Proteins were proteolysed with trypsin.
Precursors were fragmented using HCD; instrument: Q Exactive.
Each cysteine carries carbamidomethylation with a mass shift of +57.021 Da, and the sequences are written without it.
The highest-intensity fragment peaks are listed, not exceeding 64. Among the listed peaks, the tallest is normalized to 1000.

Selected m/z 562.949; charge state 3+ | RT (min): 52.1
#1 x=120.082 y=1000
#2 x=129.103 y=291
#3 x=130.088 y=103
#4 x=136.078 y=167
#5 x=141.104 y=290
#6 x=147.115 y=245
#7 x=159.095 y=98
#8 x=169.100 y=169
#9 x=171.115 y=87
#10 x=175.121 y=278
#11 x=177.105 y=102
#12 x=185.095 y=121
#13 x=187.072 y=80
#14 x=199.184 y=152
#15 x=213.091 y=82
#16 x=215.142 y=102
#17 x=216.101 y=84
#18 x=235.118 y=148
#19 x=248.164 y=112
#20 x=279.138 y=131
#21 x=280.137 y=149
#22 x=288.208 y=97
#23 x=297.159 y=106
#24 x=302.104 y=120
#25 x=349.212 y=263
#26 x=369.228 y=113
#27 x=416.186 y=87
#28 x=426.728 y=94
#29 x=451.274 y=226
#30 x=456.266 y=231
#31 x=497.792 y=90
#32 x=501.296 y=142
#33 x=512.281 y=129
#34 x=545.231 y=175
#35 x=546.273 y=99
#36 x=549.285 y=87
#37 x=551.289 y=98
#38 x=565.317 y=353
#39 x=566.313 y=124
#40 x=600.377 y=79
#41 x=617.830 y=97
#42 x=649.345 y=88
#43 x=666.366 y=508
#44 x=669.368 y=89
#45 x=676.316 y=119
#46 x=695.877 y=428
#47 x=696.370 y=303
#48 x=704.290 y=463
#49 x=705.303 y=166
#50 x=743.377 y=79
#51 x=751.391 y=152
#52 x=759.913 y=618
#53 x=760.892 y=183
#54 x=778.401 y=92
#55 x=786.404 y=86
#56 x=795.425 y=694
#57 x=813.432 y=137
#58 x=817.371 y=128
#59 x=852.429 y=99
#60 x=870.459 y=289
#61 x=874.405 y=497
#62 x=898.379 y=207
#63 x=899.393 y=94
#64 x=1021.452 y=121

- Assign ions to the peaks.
  175.121 y1 +R; 288.208 y2 +I; 451.274 y3 +Y; 565.317 y4 +N; 666.366 y5 +T; 813.432 y6 +F; 870.459 y7 +G; 786.404 y13 2+; 704.290 b6; 817.371 b7 +L; 874.405 b8 +G; 1021.452 b9 +F; 649.345 y5-NH3; 795.425 y6-H2O; 426.728 y7-H2O 2+; 171.115 int(LG); 216.101 int(TN); 120.082 immonium F; 136.078 immonium Y

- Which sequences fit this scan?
  DSDRTELGFTNYIR 0.99

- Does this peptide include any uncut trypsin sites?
  1 altogether: after R4.

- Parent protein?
  Protein disulfide-isomerase A5 (PDIA5, Q14554), residues 489 to 502.

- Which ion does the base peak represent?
  The peak at m/z 120.082 belongs to immonium F, i.e. the immonium ion of phenylalanine.